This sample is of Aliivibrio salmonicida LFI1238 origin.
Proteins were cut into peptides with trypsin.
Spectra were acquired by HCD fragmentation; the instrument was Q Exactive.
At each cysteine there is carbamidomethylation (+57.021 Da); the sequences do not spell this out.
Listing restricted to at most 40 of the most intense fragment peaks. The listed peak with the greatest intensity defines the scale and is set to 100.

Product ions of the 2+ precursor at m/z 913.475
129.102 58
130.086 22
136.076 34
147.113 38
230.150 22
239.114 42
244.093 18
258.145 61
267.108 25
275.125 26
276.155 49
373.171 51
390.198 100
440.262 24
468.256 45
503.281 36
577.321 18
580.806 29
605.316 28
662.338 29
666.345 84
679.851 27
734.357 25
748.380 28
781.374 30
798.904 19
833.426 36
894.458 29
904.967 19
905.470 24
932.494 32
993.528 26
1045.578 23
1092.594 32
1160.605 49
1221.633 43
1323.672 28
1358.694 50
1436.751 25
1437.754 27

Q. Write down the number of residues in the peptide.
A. Number of residues: 15.

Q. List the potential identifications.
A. TKTHHEVVLDYLNEK
P(correct): 0.99

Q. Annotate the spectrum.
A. 129.10 [y1-H2O+] | 130.09 [y1-NH3+] | 136.08 [Imm-Y] | 147.11 [y1+] | 230.15 [b2+] | 239.11 [internal TH] | 244.09 [internal NE] | 258.15 [y2-H2O+] | 267.11 [internal HE] | 275.13 [internal HH] | 276.16 [y2+] | 373.17 [y3-NH3+] | 390.20 [y3+] | 440.26 [a4+] | 468.26 [b4+] | 503.28 [y4+] | 577.32 [a5+] | 580.81 [b10++] | 605.32 [b5+] | 662.34 [b11++] | 666.35 [y5+] | 679.85 [y11++] | 734.36 [b6+] | 748.38 [y12++] | 781.37 [y6+] | 798.90 [y13++] | 833.43 [b7+] | 894.46 [y7+] | 904.97 [precursor-NH3++] | 905.47 [precursor-NH3++ 13C] | 932.49 [b8+] | 993.53 [y8+] | 1045.58 [b9+] | 1092.59 [y9+] | 1160.61 [b10+] | 1221.63 [y10+] | 1323.67 [b11+] | 1358.69 [y11+] | 1436.75 [b12+] | 1437.75 [b12+ 13C]